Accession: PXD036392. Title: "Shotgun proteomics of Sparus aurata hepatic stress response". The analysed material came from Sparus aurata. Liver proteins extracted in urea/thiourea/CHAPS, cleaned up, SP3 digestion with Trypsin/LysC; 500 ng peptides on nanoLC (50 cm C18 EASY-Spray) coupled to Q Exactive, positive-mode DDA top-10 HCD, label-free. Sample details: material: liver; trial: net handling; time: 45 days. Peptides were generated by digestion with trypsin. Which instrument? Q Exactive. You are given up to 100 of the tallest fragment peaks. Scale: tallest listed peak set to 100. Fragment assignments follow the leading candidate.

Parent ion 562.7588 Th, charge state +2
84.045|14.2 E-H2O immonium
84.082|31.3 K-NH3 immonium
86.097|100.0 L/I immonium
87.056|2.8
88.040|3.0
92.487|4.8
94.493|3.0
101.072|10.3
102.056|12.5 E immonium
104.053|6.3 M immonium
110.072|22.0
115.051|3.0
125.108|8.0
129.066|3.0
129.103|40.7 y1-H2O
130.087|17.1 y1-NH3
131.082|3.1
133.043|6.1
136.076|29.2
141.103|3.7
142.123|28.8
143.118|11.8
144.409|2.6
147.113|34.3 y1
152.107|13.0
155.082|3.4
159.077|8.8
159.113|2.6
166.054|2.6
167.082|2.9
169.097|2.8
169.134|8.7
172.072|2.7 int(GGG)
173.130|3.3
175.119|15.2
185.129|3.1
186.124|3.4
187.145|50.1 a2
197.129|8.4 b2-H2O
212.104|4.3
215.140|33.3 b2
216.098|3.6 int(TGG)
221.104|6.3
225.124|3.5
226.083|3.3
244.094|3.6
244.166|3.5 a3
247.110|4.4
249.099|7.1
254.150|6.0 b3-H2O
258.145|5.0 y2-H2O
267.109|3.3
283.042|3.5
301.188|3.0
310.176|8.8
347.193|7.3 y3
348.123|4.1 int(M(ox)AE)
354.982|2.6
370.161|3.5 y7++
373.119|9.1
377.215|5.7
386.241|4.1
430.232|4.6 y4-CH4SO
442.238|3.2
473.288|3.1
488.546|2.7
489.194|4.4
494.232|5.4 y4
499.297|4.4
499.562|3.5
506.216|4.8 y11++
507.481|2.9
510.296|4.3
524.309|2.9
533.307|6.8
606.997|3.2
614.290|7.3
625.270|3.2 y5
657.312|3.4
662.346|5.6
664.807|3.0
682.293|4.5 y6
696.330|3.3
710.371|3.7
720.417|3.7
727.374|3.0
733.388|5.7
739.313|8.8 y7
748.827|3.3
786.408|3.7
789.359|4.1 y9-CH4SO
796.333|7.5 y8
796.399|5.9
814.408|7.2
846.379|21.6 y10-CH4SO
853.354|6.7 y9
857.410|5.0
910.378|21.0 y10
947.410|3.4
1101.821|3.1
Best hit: LTGGGGGMM(ox)AEK
Chance of being right: 95%
Runners-up: LTGGGGGM(ox)MAEK, 5%
Theoretical neutral mass: 1123.5002 Da; Precursor mass error: +2.5 ppm; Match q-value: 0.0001; Precursor neutral mass: 1123.503 Da; Residues whose order the peaks leave open: A10-E11